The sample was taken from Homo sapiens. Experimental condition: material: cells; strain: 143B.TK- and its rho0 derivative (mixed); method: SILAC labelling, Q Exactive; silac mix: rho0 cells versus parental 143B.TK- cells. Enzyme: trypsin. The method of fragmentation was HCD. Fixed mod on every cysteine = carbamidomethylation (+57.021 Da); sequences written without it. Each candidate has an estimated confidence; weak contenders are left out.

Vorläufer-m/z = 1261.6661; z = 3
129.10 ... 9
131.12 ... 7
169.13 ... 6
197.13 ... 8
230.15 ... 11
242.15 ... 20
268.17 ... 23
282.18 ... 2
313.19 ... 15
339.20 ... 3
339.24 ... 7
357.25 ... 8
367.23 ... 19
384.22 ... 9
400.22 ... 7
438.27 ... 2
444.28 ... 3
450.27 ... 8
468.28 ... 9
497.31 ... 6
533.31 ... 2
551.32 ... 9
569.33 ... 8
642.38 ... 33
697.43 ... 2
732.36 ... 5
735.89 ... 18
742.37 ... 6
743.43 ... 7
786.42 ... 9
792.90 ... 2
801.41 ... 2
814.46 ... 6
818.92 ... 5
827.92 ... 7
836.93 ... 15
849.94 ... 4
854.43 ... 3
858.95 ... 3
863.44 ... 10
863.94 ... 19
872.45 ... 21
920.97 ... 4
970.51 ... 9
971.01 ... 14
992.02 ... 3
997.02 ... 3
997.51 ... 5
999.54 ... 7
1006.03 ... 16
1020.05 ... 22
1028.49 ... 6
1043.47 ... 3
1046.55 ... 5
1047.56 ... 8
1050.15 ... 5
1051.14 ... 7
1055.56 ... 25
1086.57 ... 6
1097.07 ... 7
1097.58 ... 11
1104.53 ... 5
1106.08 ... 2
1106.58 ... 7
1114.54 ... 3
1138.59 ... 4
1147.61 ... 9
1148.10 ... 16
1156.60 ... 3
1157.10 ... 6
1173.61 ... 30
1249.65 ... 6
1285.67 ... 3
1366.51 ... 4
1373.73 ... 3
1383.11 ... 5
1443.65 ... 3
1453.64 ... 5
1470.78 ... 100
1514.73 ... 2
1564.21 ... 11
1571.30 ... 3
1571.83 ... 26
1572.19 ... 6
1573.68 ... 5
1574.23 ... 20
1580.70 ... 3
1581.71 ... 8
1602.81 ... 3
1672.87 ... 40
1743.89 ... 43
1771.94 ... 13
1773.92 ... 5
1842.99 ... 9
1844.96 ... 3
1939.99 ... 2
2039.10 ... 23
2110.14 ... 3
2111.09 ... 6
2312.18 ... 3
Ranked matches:
1) TKPLASVTNANTSSTQAAPVAVTTPTVSSGQATPTSPIK with an M+1 precursor, probability 90%
Modified residues: none; Molecular formula: C161H273N45O59; Cleavages seen: 22 of 38; Protein: Protein phosphatase 1 regulatory subunit 12A (PPP1R12A, O14974); Taxon: Homo sapiens; Observed mass: 3781.976 Da (M+1 peak); Residues the ladder does not order: T1-K2, P3-V7, T8-N11, T12-S13, S14-Q16, T26-V27, G30-Q31, P34-T35, P37-K39
Matched peaks: 129.10 y1-18 | 169.13 PV-28 internal | 197.13 PV internal | 230.15 b2 | 268.17 APV internal | 282.18 PLA internal | 313.19 y6-17(2+) | 339.20 AAPV internal | 339.24 y3-18 | 357.25 y3 | 367.23 PVAV internal | 444.28 y4 | 468.28 PLASV internal | 569.33 PLASVT internal | 642.38 y6 | 697.43 b7 | 735.89 y15(2+) | 743.43 y7 | 786.42 y16(2+) | 792.90 b16-17(2+) | 801.41 b16(2+) | 814.46 y8 | 827.92 b17-18(2+) | 836.93 b17(2+) | 863.44 b18-18(2+) | 863.94 b18-17(2+) | 872.45 b18(2+) | 920.97 b19(2+) | 970.51 b20(2+) | 971.01 b20(2+) isotope | 997.02 b21-18(2+) | 997.51 b21-17(2+) | 999.54 y10 | 1006.03 b21(2+) | 1020.05 y21(2+) | 1046.55 b22-18(2+) | 1055.56 b22(2+) | 1086.57 y11 | 1097.07 b23-18(2+) | 1097.58 b11 | 1106.08 b23(2+) | 1106.58 b23(2+) isotope | 1147.61 b24-18(2+) | 1148.10 b24-17(2+) | 1156.60 b24(2+) | 1157.10 b24(2+) isotope | 1173.61 y12 | 1285.67 b13 | 1373.73 y14 | 1470.78 y15 | 1571.83 y16 | 1672.87 b17 | 1743.89 b18 | 1771.94 y18 | 1842.99 y19 | 1939.99 b20 | 2039.10 y21 | 2110.14 b22 | 2312.18 b24